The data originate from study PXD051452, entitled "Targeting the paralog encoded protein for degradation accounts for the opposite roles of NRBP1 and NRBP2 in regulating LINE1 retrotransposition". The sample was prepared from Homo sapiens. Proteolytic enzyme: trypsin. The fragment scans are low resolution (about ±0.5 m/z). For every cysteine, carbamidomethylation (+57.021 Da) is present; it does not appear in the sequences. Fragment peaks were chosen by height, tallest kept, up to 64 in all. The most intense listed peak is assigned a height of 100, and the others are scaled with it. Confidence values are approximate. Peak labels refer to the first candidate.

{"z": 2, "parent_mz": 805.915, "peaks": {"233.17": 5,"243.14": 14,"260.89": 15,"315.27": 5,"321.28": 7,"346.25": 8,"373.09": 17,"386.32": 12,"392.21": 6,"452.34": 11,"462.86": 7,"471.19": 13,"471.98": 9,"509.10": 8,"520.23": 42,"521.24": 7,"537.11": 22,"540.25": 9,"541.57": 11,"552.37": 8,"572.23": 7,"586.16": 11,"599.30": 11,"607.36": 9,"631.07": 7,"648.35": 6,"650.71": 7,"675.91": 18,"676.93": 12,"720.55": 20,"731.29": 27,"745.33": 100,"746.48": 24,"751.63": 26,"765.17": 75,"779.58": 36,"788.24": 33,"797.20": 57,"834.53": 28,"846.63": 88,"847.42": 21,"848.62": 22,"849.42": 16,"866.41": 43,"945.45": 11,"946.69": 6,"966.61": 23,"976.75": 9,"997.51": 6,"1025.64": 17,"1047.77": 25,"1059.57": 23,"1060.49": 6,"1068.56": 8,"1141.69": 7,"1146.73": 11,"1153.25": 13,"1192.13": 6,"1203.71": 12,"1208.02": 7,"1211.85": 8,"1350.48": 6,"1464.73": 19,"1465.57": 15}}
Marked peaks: 520.23 -> y(4), 745.33 -> y(6) +PQ, 846.63 -> y(7) +T, 1059.57 -> y(9) +NV, 1146.73 -> y(10) +S, 1203.71 -> y(11) +G, 1350.48 -> y(12) +F, 675.91 -> y(12)++, 260.89 -> b(2) +[+26.0157]-YA, 552.37 -> b(5) +FGS, 765.17 -> b(7) +NV, 866.41 -> b(8) +T, 1464.73 -> b(13), 233.17 -> a(2), 243.14 -> b(2)-H2O or y(2)-NH3, 945.45 -> y(8) or b(9)-H2O, 797.20 -> precursor-H2O++, 521.24 -> y(4) isotope, 746.48 -> y(6) isotope, 1060.49 -> y(9) isotope, 1465.57 -> b(13) isotope
Proposed peptide: [+26.0157]-YAFGSNVTPQPYLK
Confidence: very likely, 85%
Lower-ranked matches: none found
Modified residues: an acetaldehyde adduct on the N-terminus | Calculated mass: 1609.8140 Da | Order taken from the database: Y1-A2, N6-V7, P9-Q10, P11-L13